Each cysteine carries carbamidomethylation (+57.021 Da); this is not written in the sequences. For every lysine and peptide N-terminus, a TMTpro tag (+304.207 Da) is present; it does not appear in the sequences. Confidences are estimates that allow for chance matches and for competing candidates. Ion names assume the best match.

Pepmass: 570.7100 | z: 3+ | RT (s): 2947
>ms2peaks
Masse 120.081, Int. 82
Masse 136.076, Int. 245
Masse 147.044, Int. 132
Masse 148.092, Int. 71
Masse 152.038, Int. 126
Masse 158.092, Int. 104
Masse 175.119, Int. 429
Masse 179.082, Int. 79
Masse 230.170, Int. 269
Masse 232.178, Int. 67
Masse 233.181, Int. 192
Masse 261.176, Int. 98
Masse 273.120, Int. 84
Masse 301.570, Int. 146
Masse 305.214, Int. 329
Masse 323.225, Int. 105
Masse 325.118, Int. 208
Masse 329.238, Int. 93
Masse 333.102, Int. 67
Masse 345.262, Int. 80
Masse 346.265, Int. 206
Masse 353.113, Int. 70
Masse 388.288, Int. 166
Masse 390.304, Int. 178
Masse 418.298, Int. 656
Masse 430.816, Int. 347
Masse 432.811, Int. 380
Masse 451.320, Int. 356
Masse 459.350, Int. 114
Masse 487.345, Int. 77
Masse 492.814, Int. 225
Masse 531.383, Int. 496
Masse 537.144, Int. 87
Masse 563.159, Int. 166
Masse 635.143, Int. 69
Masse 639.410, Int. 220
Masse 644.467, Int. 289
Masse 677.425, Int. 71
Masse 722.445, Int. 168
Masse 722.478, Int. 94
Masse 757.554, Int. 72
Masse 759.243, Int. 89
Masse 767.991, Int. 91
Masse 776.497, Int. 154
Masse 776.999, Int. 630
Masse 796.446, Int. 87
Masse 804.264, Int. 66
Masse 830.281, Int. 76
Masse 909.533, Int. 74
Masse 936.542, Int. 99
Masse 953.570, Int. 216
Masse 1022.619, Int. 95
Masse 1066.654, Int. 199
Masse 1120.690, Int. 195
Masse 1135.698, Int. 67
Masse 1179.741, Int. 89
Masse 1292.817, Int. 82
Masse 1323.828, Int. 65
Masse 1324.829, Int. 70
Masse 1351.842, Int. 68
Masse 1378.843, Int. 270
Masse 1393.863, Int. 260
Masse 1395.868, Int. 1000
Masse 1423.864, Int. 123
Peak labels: 305.214 -> whole tag | 390.304 -> a1 | 418.298 -> b1 | 451.320 -> y1 | 531.383 -> b2 | 644.467 -> b3 | 677.425 -> y3-NH3 | 757.554 -> b4 | 936.542 -> y6-NH3 | 953.570 -> y6 | 1066.654 -> y7 | 1179.741 -> y8 | 1292.817 -> y9
Proposed sequence: LLIIGTTSRK
Conf.: 99%
Other contenders: -
Monoisotopic mass: 1709.1060 Da
Error: +1.2 ppm
Matched intensity: 27%
Bonds covered: 5 of 9
Source protein: Vesicle-fusing ATPase (Nsf, Q9QUL6)
Residues: 640-649
Taxon: Rattus norvegicus
Measured neutral mass: 1709.108 Da

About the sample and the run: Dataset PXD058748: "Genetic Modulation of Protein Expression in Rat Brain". Source organism: Rattus norvegicus. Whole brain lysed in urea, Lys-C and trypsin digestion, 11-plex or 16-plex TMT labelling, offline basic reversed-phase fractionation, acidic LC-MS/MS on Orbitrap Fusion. Recorded for this sample: material: whole brain. The proteins underwent trypsin digestion. The fragmentation method was HCD, and the measurements were made on Orbitrap Fusion.